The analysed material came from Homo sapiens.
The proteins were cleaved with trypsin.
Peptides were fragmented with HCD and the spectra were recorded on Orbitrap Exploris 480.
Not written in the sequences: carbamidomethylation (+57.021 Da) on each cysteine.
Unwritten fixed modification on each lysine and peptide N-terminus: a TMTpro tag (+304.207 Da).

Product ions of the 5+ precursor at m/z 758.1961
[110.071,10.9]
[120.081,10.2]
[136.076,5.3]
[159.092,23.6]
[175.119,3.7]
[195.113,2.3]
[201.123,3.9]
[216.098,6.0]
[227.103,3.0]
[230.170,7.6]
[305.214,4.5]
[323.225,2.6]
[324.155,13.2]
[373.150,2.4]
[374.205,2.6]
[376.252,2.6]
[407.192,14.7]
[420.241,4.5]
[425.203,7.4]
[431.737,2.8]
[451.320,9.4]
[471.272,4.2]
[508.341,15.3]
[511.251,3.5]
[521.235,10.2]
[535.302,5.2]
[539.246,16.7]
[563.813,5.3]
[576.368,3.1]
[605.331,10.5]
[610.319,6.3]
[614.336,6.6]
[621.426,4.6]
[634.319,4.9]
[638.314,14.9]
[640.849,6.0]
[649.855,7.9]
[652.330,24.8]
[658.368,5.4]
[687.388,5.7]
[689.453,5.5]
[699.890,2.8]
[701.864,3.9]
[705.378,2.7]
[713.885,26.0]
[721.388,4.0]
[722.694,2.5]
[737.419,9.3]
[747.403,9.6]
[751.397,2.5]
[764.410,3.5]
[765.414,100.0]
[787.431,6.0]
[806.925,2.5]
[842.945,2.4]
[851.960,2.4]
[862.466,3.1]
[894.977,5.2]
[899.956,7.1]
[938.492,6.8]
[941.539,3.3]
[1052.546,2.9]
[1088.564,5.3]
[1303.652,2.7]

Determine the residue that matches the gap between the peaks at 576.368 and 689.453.
The residue mass of leucine or isoleucine (L/I) is 113.084, which matches the gap of 113.085.

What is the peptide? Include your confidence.
1) AVTLHDQGTAQWADLSSQFYLREEDIGK (near certain, 99%)

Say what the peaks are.
mz,ion
451.320,y1
508.341,y2
621.426,y3
787.431,y10 2+
894.977,y12 2+
938.492,y13 2+
1052.546,y15 2+
376.252,b1
576.368,b3
689.453,b4
941.539,b6
471.272,b6 2+
535.302,b7 2+
563.813,b8 2+
614.336,b9 2+
649.855,b10 2+
713.885,b11 2+
806.925,b12 2+
899.956,b14 2+
842.945,y11-NH3 2+
605.331,b9-H2O 2+
640.849,b10-H2O 2+
373.150,internal WAD
110.071,H immonium
120.081,F immonium
136.076,Y immonium
159.092,W immonium
305.214,cleaved tag